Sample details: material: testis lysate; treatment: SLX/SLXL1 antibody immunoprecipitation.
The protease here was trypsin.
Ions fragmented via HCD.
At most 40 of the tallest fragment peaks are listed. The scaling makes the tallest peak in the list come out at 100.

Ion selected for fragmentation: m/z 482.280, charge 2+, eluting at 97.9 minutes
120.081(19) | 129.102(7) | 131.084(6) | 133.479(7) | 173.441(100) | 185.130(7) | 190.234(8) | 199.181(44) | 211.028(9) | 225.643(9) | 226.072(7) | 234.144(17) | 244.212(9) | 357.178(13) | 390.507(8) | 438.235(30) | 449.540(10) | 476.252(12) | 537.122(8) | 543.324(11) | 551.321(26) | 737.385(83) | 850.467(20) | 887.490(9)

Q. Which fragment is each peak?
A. 234.14 -> y2, 438.24 -> y4, 551.32 -> y5, 737.39 -> y7, 850.47 -> y8, 129.10 -> y1-H2O, 199.18 -> a2, 357.18 -> internal-GELG, 120.08 -> imm. F

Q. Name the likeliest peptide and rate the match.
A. LLGELGFSK
Probability: 0.99
Next best: none

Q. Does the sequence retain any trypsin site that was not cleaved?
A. None.

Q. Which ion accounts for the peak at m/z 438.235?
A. The annotation at m/z 438.235 is y4, which stands for the last 4 residues (GFSK), charge 1+.

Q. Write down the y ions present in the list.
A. y2, y4, y5, y7 and y8.